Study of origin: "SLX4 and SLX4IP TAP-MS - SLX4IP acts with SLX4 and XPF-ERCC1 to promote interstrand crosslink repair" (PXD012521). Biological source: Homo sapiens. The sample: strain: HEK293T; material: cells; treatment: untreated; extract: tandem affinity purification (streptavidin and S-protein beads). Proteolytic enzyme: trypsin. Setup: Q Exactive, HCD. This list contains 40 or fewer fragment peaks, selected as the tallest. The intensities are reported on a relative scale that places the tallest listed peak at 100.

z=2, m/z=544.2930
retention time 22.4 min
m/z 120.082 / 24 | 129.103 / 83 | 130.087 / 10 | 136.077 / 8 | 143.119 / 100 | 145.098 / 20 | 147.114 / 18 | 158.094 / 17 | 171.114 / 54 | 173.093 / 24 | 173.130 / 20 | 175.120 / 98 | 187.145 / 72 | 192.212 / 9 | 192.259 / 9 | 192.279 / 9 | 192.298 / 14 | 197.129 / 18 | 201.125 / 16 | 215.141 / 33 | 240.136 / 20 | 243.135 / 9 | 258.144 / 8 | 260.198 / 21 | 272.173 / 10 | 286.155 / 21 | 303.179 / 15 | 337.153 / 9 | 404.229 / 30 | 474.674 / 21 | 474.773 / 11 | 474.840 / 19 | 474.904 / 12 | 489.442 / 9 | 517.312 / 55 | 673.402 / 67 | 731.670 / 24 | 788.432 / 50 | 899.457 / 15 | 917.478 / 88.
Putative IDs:
  AVEDGVLTQR (99%)
Molecular formula: C45H78N14O17
Precursor error: +4.1 ppm
Bonds covered: 7 of 9
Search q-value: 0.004
Precursor neutral mass: 1086.571 Da
Residues the ladder does not order: A1-V2, G5-V6
Peak identities:
y1 175.120
y2 303.179
y3 404.229
y4 517.312
y6 673.402
y7 788.432
y8 917.478
b2 171.114
y1-17 158.094
y2-17 286.155
y8-18 899.457
a2 143.119
int LT-28 187.145
int LT-18 197.129
int LT 215.141